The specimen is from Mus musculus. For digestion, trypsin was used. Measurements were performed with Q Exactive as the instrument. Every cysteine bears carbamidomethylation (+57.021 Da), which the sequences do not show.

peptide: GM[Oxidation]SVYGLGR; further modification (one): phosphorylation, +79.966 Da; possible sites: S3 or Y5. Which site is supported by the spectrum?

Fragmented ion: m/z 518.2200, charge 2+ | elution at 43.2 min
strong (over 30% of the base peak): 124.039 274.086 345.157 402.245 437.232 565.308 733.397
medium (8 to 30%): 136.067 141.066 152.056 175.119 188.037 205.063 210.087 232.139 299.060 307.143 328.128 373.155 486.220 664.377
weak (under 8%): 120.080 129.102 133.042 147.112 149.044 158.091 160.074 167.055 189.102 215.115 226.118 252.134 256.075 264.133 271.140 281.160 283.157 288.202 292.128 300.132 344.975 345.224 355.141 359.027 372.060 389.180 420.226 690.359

The modification is located at S3, i.e. GM[Oxidation]S[Phospho]VYGLGR. Putting the modification on S3 matches b3 at 372.060, y5 at 565.308 and y6 at 664.377; putting it on Y5 does not.

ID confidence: very strong, 99%
Peaks accounted for:
- 141.07: b2-CH4SO
- 158.09: y1-NH3
- 175.12: y1
- 205.06: b2
- 215.12: y2-NH3
- 232.14: y2
- 274.09: b3-H3PO4
- 283.16: y5²⁺
- 345.22: y3
- 372.06: b3
- 373.16: b4-H3PO4
- 402.25: y4
- 486.22: parent-CH4SO²⁺
- 565.31: y5
- 664.38: y6
- 733.40: y7-H3PO4